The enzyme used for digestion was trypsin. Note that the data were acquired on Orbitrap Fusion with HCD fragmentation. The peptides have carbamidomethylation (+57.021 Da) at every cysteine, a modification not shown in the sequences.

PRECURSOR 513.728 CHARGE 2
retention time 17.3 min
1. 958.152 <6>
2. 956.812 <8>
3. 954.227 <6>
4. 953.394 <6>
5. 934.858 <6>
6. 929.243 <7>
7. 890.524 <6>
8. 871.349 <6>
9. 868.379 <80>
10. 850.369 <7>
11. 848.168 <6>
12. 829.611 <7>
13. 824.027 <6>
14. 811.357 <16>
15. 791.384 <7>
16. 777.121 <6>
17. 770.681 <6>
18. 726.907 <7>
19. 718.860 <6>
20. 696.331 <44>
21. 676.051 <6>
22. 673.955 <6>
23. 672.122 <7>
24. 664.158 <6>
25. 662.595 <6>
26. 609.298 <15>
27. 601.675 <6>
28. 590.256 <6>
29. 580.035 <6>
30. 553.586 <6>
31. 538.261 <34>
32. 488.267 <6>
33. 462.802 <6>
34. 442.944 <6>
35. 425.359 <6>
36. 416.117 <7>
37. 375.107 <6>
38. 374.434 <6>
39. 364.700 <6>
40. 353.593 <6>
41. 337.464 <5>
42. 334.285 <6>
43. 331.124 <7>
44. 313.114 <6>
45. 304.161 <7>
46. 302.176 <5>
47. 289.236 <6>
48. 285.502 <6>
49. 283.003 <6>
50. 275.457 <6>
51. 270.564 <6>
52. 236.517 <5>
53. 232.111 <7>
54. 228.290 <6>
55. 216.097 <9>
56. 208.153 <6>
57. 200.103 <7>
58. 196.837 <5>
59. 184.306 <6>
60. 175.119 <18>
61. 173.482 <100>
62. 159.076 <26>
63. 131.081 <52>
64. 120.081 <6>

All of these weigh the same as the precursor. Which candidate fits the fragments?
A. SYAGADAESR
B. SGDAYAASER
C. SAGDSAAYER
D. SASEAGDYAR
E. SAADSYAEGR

C, SAGDSAAYER. b and y ions matched to peaks: 1 for A, 4 for B, 10 for C, 3 for D and 3 for E.

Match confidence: confident
Fragment ions: a2 131.081, b2 159.076, y1 175.119, b3 216.097, y2 304.161, b4-H2O 313.114, b4 331.124, y4 538.261, y5 609.298, y6 696.331, y7 811.357, y8-H2O 850.369, y8 868.379